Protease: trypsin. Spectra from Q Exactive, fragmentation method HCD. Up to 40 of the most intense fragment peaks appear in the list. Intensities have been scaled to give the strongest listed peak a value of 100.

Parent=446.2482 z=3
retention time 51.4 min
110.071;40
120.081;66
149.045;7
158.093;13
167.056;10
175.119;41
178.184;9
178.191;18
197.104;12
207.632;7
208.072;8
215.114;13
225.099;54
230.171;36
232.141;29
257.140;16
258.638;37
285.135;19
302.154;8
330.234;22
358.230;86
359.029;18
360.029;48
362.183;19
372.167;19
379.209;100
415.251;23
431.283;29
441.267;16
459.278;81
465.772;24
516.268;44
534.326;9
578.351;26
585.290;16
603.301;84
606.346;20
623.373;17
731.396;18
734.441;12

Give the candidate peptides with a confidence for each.
QTFK(tmt)SHFGR (confidence 98%)

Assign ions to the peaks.
mz,ion
110.071,Imm-H
120.081,Imm-F
158.093,y1-NH3
175.119,y1
197.104,internal-SH-CO
215.114,y2-NH3
225.099,internal-SH
230.171,whole tag
232.141,y2
257.140,internal-HF-CO
258.638,y4²⁺
285.135,internal-HF
302.154,y5²⁺
362.183,y3-NH3
372.167,internal-SHF
379.209,y3
516.268,y4
585.290,y5-H2O
603.301,y5
734.441,b4

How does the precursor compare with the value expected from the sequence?
Expected m/z 446.2490; deviation -1.7 ppm.

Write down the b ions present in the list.
b4.

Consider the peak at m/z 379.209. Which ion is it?
The ion y3 gives the peak at m/z 379.209; it corresponds to the last 3 residues (FGR), charge 1+.